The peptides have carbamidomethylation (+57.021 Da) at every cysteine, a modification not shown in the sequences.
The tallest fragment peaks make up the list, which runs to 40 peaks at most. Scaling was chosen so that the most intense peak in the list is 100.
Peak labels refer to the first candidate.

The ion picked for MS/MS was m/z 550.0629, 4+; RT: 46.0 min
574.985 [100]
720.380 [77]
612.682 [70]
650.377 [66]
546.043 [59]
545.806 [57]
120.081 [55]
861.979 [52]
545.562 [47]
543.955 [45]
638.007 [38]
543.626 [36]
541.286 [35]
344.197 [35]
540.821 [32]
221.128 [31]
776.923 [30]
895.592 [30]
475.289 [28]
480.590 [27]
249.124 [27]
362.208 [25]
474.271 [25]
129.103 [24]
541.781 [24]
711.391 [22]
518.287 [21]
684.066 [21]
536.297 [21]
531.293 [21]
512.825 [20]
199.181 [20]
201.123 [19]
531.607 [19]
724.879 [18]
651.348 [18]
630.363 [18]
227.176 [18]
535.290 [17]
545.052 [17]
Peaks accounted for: 720.380 -> y12^2+, 480.590 -> y12^3+, 776.923 -> y13^2+ +L, 518.287 -> y13^3+, 861.979 -> y15^2+ +GI, 574.985 -> y15^3+, 612.682 -> y16^3+ +L, 650.377 -> y17^3+ +L, 684.066 -> y18^3+ +T, 249.124 -> b2 +FT, 362.208 -> b3 +L, 475.289 -> b4 +L, 129.103 -> y1-H2O, 201.123 -> y2-NH3, 344.197 -> b3-H2O, 221.128 -> a2, 545.562 -> parent-H2O^4+, 545.806 -> parent-NH3^4+, 199.181 -> internal LL-CO, 227.176 -> internal LL, 120.081 -> immonium F
Match: FTLLGILPGHEYHFRVVAK - 90%
Modified residues: none | Elemental formula: C106H161N27O24 | Precursor error: +0.8 ppm | Order not shown by the fragments: G5-I6, P8-K19

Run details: Experimental condition: run type: standard. Fragment ions were generated by HCD. Origin: chemical peptide synthesis.